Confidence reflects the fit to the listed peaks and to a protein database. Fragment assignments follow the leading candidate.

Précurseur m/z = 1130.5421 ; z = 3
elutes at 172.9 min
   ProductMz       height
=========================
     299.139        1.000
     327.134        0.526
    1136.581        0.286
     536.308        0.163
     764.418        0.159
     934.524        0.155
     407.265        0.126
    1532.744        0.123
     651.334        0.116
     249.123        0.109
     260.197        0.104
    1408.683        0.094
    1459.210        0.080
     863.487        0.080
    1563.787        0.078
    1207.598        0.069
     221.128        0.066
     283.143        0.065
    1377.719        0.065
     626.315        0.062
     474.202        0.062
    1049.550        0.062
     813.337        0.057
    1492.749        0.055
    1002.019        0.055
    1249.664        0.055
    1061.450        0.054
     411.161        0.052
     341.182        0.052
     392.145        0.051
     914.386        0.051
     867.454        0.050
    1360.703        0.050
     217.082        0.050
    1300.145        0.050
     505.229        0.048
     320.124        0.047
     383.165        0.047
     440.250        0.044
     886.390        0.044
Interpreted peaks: 217.08: internal-SE, 221.13: internal-FT-CO, 249.12: internal-FT, 260.20: y2, 299.14: a2, 327.13: b2, 341.18: internal-PDK, 392.15: internal-DEF, 407.27: y3, 411.16: internal-SEGH, 440.25: internal-PDKV, 474.20: b3, 505.23: internal-LDEF, 536.31: y4, 626.32: internal-PDKVAD, 651.33: y5, 764.42: y6, 863.49: y7, 934.52: y8, 1002.02: y18 2+, 1049.55: y9, 1136.58: y10, 1249.66: y11, 1300.15: y24 2+, 1360.70: y12-NH3, 1377.72: y12, 1492.75: y13, 1563.79: y14
Possible sequences: {"YYFTSESVSEGHPDKVADQISDAVLDEFIK": "99%"}
Matched intensity: 83%
Cleavages seen: 17 of 29
Source protein: S-adenosylmethionine synthase (metK, Q8KEG7)
Position in protein: 6-35
Organism: Chlorobaculum tepidum
Precursor neutral mass: 3388.604 Da

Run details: The sample was obtained from Chlorobaculum tepidum TLS. Experimental condition: material: whole cell lysate; time: 20 hours post incubation. The protease used was trypsin. Precursors were fragmented using HCD.